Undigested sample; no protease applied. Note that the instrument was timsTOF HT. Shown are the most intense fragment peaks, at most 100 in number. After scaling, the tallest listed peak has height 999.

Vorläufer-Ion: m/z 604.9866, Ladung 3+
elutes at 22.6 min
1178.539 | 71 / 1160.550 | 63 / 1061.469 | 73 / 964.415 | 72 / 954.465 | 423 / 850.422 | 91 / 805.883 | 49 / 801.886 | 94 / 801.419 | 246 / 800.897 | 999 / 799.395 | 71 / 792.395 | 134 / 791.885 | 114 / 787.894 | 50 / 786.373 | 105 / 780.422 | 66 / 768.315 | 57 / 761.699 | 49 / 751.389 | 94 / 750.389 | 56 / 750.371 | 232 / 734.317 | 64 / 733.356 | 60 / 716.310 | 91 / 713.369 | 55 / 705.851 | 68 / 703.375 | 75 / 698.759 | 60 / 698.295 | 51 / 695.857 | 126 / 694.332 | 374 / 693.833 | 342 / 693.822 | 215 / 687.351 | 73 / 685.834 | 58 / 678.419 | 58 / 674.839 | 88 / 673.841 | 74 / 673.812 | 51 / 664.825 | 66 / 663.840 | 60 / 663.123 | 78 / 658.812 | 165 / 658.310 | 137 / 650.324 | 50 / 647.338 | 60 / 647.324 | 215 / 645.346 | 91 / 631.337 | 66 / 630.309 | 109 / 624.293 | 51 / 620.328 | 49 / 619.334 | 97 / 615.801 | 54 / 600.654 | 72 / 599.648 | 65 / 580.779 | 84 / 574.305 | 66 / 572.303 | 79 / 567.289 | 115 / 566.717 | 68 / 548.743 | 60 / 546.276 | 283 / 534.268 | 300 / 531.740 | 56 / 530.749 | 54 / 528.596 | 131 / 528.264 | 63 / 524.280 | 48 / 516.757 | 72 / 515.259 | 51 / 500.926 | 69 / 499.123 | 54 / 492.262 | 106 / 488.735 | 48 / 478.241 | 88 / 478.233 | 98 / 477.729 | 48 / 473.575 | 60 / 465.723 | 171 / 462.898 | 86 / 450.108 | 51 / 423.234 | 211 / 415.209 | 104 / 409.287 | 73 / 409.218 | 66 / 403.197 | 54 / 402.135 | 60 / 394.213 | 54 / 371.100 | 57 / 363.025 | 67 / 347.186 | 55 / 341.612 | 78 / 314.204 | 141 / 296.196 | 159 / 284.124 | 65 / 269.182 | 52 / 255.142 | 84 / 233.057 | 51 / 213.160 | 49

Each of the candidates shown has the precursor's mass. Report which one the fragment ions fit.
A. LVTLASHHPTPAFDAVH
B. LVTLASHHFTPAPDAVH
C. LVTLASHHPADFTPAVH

C
The matched b and y ions number 11 for A, 11 for B and 16 for C.

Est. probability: 0.99
Explained peaks: 213.160 = b2 | 255.142 = y2 | 284.124 = internal-PAD | 296.196 = b3-H2O | 314.204 = b3 | 409.218 = internal-LASH | 409.287 = b4-H2O | 423.234 = y4 | 477.729 = y9(2+) | 524.280 = y5 | 534.268 = y15(3+) | 546.276 = y10(2+) | 567.289 = y16(3+) | 645.346 = b12(2+) | 658.310 = y12(2+) | 658.812 = y12(2+) M+1 | 693.833 = y13(2+) | 694.332 = y13(2+) M+1 | 695.857 = b13(2+) | 750.371 = y14(2+) | 786.373 = y7 | 791.885 = y15-H2O(2+) | 800.897 = y15(2+) | 850.422 = y16(2+) | 954.465 = y9